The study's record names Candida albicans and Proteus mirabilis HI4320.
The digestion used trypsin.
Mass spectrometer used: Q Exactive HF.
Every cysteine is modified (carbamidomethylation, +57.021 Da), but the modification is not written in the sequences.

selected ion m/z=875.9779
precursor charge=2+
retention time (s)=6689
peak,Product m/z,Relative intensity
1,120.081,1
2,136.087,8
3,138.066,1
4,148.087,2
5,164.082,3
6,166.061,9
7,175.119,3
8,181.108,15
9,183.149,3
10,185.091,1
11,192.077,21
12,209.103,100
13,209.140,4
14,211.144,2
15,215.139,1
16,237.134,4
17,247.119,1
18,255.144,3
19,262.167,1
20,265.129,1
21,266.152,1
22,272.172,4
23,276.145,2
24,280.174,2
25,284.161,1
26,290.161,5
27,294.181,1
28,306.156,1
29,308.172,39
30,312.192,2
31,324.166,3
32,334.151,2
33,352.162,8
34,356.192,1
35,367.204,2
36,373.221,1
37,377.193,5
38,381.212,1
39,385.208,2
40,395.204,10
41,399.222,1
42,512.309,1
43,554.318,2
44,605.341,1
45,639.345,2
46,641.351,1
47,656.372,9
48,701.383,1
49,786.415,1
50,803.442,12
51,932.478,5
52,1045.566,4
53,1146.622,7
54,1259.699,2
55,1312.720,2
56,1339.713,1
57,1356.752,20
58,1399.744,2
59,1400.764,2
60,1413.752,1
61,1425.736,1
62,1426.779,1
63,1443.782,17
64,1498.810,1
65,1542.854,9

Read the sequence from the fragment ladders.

At charge 2+, a precursor m/z of 875.9779 gives a neutral mass of 1749.941 Da.

y series, read from the C-terminus, beginning at water plus a proton (19.018):
y1 175.119: +156.101 = R
y2 272.172: +97.053 = P
y3 373.221: +101.049 = T
y? 656.372: +283.151 = a gap that may be P + W (this step gives no order)
y? 803.442: +147.070 = F
y? 932.478: +129.036 = E
y? 1045.566: +113.088 = L/I
y? 1146.622: +101.056 = T
y? 1259.699: +113.077 = L/I
y? 1356.752: +97.053 = P
y? 1443.782: +87.030 = S
y? 1542.854: +99.072 = V
From the final y ion to the whole peptide (MH+): 208.09 = a gap that may be A + H (this step gives no order)

b series, N-terminal residue first, counted from a proton (1.007):
b2 209.103: +208.096 = a gap that may be A + H (this step gives no order)
b3 308.172: +99.069 = V
b4 395.204: +87.032 = S
b6 605.341: +210.137 = a gap that may be L/I + P (this step gives no order)

From these steps alone: <208.096>VSPLTLEF<283.151>TPR. Read L as L or I.

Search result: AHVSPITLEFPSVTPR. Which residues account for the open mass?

208.096: AH, 208.096 by calculation
283.151: PSV, 283.153 by calculation
Calculated mass 1749.941 Da; observed 1749.941 Da.

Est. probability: 0.99
Marked peaks: 120.081: Imm-F, 175.119: y1, 181.108: a2, 183.149: internal-PI-CO, 185.091: internal-SP, 209.103: b2, 209.140: internal-HV-CO, 211.144: internal-PI, 215.139: internal-IT, 237.134: internal-HV, 255.144: y2-NH3, 266.152: internal-VSP-H2O, 272.172: y2, 280.174: a3, 284.161: internal-VSP, 290.161: b3-H2O, 294.181: internal-PIT-H2O, 306.156: internal-HVS-H2O, 308.172: b3, 312.192: internal-PIT, 324.166: internal-HVS, 356.192: y3-NH3, 373.221: y3, 377.193: b4-H2O, 385.208: internal-PSVT, 395.204: b4, 399.222: internal-SPIT, 554.318: internal-PITLE, 605.341: b6, 639.345: y6-NH3, 656.372: y6, 701.383: internal-PITLEF, 786.415: y7-NH3, 803.442: y7, 932.478: y8, 1045.566: y9, 1146.622: y10, 1259.699: y11, 1339.713: y12-NH3, 1356.752: y12, 1443.782: y13, 1542.854: y14